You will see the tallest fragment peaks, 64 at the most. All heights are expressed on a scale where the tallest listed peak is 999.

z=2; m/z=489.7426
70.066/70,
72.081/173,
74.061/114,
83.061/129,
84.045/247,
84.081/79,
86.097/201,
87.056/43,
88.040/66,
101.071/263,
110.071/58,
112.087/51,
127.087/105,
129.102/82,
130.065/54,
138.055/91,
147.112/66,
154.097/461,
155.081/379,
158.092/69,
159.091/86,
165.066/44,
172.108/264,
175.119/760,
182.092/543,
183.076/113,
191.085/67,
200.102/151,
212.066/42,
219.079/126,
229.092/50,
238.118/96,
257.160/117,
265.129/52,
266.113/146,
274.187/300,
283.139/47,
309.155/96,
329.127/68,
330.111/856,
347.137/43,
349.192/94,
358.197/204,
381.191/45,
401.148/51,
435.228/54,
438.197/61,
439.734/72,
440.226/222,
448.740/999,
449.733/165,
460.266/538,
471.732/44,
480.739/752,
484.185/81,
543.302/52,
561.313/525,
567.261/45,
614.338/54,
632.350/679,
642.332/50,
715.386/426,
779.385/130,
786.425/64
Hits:
1. QAM(ox)ATWVR (99%)
Modified residues: oxidation on M3
Chemical formula: C42H67N13O12S
Share of listed intensity explained: 63%
Cleavages seen: 6 of 7
Protein: Uroporphyrinogen decarboxylase (URO-D) domain-containing protein (TEPIRE1_0326, U4QKJ7)
Protein positions: 172-179
Species: Tepidanaerobacter acetatoxydans
Observed mass: 977.471 Da
Residues the ladder does not order: Q1-A2
Matched peaks: 175.119 y1+ | 274.187 y2+ | 460.266 y3+ | 561.313 y4+ | 632.350 y5+ | 779.385 y6+ | 200.102 b2+ | 347.137 b3+ | 158.092 y1-NH3+ | 257.160 y2-NH3+ | 543.302 y4-H2O+ | 614.338 y5-H2O+ | 715.386 y6-CH4SO+ | 381.191 y6-H2O++ | 786.425 y7-CH4SO+ | 182.092 b2-H2O+ | 183.076 b2-NH3+ | 283.139 b3-CH4SO+ | 329.127 b3-H2O+ | 330.111 b3-NH3+ | 401.148 b4-NH3+ | 101.071 a1+ | 172.108 a2+ | 480.739 parent-H2O++ | 191.085 int(AM(ox)-CO) | 219.079 int(AM(ox)) | 72.081 imm. V | 74.061 imm. T | 84.045 imm. Q-NH3 | 112.087 imm. R-NH3 | 159.091 imm. W

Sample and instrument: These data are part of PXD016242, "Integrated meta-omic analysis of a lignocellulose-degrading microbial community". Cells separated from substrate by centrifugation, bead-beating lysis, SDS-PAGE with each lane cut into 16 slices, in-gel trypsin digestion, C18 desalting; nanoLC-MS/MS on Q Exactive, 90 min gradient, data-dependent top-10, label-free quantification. Conditions of this sample: organism: SEM1b microbial consortium (Ruminiclostridium thermocellum, Coprothermobacter proteolyticus, Methanothermobacter thermautotrophicus and others); material: cells from culture; medium: spruce cellulose medium; time: 18 h. Proteins were subjected to digestion with trypsin. Instrument: Q Exactive, HCD.